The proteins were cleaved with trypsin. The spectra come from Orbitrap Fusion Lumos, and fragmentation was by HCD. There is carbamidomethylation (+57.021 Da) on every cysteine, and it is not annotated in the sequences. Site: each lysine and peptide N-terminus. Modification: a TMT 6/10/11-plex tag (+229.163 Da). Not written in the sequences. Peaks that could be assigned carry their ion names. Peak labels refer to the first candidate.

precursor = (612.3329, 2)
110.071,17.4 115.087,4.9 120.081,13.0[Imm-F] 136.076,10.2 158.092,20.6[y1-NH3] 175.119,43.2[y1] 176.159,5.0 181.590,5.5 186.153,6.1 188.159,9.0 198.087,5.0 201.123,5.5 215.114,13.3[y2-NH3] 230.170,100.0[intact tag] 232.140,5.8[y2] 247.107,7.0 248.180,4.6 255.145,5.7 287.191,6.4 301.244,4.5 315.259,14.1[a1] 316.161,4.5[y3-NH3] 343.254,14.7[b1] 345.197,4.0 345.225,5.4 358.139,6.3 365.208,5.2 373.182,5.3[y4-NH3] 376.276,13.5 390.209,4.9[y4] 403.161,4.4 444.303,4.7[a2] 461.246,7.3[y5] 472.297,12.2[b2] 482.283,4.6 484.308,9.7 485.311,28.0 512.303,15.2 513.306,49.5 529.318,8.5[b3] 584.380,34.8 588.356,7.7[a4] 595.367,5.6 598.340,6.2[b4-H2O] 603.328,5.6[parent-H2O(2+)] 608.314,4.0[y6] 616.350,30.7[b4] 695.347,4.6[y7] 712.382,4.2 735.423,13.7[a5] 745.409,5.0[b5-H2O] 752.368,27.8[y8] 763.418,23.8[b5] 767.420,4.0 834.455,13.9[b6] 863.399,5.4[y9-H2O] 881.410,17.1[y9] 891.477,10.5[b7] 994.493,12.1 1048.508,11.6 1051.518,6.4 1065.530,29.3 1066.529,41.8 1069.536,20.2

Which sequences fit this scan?
LEGSFAGTGR [secure, 99%]

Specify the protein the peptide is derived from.
Angiotensin-converting enzyme (ACE, F1RRW5), residues 1236 to 1245 (other genes whose proteins hold it: 7).